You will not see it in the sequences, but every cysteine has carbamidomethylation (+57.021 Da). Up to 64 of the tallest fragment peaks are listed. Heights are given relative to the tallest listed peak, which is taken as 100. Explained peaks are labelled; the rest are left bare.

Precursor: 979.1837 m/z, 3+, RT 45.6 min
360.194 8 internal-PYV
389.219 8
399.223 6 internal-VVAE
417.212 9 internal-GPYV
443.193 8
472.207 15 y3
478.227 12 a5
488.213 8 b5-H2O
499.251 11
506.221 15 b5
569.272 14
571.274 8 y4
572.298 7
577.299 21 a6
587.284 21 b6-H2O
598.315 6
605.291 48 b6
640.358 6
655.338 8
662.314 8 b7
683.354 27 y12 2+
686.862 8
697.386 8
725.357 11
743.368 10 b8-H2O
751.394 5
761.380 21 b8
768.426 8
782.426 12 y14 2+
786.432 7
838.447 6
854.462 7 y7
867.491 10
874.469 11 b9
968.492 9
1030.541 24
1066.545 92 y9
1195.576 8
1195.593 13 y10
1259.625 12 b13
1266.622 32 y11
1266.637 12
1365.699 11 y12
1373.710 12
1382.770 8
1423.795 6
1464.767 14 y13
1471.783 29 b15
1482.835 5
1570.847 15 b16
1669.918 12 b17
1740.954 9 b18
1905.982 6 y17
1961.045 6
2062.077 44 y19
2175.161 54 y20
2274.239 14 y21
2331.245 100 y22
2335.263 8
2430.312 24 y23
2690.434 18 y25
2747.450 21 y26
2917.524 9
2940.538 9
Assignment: STGPYVGVIGVNDIVVVAEPDAVLVCHR
Probability: 0.99
Could also be: none
Formula: C130H211N35O40S; Theoretical neutral mass: 2934.5273 Da; Matched intensity: 76%; Backbone bonds with an ion: 18 of 27; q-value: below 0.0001; Protein's organism: Caulobacter vibrioides; Order not shown by the fragments: S1-T2, P4-Y5, G10-V11, N12-D13, P20-D21, A22-L24, C26-R28

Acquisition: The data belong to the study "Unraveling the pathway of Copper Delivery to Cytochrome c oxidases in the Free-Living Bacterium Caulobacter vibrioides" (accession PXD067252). This one is from Caulobacter vibrioides NA1000. Sample details: strain: NA1000; material: whole cells. Protease used: trypsin. Measurements were performed with timsTOF Pro as the instrument.